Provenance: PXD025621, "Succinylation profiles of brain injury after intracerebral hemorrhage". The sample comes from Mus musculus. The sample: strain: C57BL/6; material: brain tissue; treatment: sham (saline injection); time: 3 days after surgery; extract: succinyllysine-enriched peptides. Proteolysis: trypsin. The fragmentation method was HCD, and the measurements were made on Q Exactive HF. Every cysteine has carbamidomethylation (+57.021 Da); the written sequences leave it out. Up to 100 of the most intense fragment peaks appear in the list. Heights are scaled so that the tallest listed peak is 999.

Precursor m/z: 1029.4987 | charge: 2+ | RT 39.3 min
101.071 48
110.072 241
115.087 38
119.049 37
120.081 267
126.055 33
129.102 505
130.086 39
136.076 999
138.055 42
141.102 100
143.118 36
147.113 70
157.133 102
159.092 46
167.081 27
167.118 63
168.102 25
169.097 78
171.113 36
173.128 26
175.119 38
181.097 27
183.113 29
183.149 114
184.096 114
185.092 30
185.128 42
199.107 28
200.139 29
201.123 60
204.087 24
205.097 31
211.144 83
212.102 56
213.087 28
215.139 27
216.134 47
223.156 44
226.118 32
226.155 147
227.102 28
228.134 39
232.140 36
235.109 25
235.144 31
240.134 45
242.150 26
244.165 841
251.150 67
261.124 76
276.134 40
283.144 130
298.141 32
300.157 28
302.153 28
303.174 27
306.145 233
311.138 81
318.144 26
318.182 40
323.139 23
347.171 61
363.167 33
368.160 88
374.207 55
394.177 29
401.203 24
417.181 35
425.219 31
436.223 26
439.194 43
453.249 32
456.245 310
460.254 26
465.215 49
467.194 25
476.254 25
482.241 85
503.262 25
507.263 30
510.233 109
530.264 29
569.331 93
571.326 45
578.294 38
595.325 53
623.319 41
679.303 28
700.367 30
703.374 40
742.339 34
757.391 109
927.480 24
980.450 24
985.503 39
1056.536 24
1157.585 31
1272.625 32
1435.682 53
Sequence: AAYFGIYDTAK[Succinyl]GMLPDPK (confidence 0.99)
Modifications: succinylation on K11
Molecular formula: C95H140N20O29S
Calculated mass: 2056.9816 Da
Error: +0.6 ppm
Explained intensity: 66%
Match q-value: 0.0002
Observed mass: 2056.983 Da
Residues whose order the peaks leave open: A1-Y3, F4-G5, P15-D16
Fragment assignments: a2 = 115.087; F immonium = 120.081; y1-18 = 129.102; y1-17 = 130.086; Y immonium = 136.076; internal GI-28 = 143.118; y1 = 147.113; internal GI = 171.113; internal LP-28 = 183.149; internal PD-28 = 185.092; internal FG = 205.097; internal LP = 211.144; internal PD = 213.087; y2-18 = 226.155; internal AY = 235.109; y2 = 244.165; internal YF-28 = 283.144; internal AK[Succinyl] = 300.157; internal GML = 302.153; b3 = 306.145; internal YF = 311.138; internal FGI = 318.182; internal YFG = 368.160; internal TAK[Succinyl] = 401.203; internal K[Succinyl]GM = 417.181; internal AYFG = 439.194; y4 = 456.245; a5 = 482.241; b5 = 510.233; internal K[Succinyl]GML = 530.264; y5 = 569.331; a6 = 595.325; b6 = 623.319; y6 = 700.367; y7 = 757.391; y8 = 985.503; y9 = 1056.536; y10 = 1157.585; y11 = 1272.625; y12 = 1435.682